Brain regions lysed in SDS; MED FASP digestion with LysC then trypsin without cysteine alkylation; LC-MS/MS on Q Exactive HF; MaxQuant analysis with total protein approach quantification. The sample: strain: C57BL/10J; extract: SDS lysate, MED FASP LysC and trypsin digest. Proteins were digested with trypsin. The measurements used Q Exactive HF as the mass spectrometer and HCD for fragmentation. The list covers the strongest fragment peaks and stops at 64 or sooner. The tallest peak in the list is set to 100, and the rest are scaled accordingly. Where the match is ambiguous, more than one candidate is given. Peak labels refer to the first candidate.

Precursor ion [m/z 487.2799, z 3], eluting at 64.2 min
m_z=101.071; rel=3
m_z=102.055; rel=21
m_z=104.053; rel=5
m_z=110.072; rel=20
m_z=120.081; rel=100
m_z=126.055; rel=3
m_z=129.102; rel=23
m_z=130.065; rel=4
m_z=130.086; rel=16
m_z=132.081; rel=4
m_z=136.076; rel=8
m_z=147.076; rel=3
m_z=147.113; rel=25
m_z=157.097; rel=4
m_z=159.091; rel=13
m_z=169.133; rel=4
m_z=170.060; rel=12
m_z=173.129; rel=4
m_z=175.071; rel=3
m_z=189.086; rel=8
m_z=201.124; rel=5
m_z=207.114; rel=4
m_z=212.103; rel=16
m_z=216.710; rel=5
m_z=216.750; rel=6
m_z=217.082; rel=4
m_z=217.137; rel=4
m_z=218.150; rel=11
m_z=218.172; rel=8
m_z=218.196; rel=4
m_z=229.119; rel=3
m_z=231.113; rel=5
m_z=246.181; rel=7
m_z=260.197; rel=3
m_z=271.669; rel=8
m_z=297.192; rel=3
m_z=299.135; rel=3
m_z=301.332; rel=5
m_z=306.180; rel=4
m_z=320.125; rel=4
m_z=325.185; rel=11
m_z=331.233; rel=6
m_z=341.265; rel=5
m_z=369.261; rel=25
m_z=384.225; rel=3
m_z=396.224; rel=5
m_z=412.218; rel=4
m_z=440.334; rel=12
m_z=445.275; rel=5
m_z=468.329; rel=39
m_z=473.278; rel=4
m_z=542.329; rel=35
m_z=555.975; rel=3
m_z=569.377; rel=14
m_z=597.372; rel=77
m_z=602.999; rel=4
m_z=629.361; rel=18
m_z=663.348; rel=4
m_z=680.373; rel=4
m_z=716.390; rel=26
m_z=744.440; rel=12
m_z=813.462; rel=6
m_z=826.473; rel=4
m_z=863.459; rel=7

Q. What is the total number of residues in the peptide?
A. Length: 13 residues.

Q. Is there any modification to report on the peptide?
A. No, none to report.

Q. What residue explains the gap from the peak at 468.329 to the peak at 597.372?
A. The gap amounts to 129.043; the matching residue is glutamate (E) at residue mass 129.043.

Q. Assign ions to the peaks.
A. 147.113 y1+ +K, 218.150 y2+ +A, 331.233 y3+ +I, 445.275 y4+ +N, 542.329 y5+ +P, 271.669 y5++, 629.361 y6+ +S, 716.390 y7+ +S, 863.459 y8+ +F, 369.261 b3+ +RIV, 468.329 b4+ +V, 597.372 b5+ +E, 744.440 b6+ +F, 129.102 y1-H2O+, 130.086 y1-NH3+, 201.124 y2-NH3+, 306.180 y6-H2O++, 813.462 b7-H2O+, 341.265 a3+, 440.334 a4+, 569.377 a5+, 147.076 internal SS-CO, 175.071 internal SS, 212.103 internal PN, 229.119 internal VE, 299.135 internal SPN, 325.185 internal PNI, 396.224 internal PNIA, 412.218 internal SPNI, 102.055 E immonium, 120.081 F immonium

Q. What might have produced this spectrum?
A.
* RIVVEFSSPNIAK (firm)

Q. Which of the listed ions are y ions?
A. y1, y2, y3, y4, y5, y6, y7 and y8.

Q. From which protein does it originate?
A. Probable arginine--tRNA ligase, mitochondrial (Rars2, Q3U186), residues 126 to 138.

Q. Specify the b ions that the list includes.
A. b3, b4, b5 and b6.